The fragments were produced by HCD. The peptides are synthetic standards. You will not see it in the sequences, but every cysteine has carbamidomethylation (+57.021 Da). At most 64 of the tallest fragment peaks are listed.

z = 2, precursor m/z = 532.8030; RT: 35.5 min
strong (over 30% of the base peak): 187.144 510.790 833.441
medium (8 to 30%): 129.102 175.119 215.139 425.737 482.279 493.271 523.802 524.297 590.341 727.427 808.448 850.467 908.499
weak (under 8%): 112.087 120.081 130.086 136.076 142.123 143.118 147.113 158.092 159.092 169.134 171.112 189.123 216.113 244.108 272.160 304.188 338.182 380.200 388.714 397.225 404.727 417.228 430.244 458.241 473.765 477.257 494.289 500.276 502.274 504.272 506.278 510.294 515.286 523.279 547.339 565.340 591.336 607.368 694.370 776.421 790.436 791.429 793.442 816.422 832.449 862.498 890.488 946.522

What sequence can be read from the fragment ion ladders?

Taking the precursor at m/z 532.8030 with its charge of 2+, we get a neutral mass of 1063.591 Da.

Start at 19.018 (water plus a proton) and follow the y series from the C-terminus:
y1 175.119: +156.101 = R
y2 338.182: +163.063 = Y
y3 494.289: +156.107 = R
y4 607.368: +113.079 = L/I
y5 793.442: +186.074 = W
y6 850.467: +57.025 = G
Delta (MH+ - last y): 214.13 = a gap consistent with L/I + T

Starting from a proton (1.007), the b series reads from the N-terminus:
b2 215.139: +214.132 = a gap consistent with L/I + T
b3 272.160: +57.021 = G
b4 458.241: +186.081 = W
b6 727.427: +269.186 = a gap consistent with L/I + R
b7 890.488: +163.061 = Y
MH+ - H2O - last b ion: 156.10 = R

Partial sequence: [gap 214.132]GWLRYR. I and L are not distinguished.

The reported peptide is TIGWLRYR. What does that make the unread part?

Gap 214.132 -> TI (214.132)
Its calculated mass is 1063.593 Da, and the precursor gives 1063.591.

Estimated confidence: 0.99
Annotated peaks: 112.09 immonium R-NH3 | 136.08 immonium Y | 143.12 int(IG-CO) | 158.09 y1-NH3+ | 159.09 immonium W | 171.11 int(IG) | 175.12 y1+ | 187.14 a2+ | 215.14 b2+ | 216.11 int(GW-CO) | 244.11 int(GW) | 272.16 b3+ | 304.19 y4++ | 338.18 y2+ | 388.71 y5-NH3++ | 397.23 y5++ | 417.23 y6-NH3++ | 425.74 y6++ | 430.24 a4+ | 458.24 b4+ | 473.77 y7-NH3++ | 477.26 y3-NH3+ | 482.28 y7++ | 494.29 y3+ | 523.80 parent-H2O++ | 590.34 y4-NH3+ | 607.37 y4+ | 727.43 b6+ | 776.42 y5-NH3+ | 793.44 y5+ | 833.44 y6-NH3+ | 850.47 y6+ | 862.50 a7+ | 890.49 b7+ | 946.52 y7-NH3+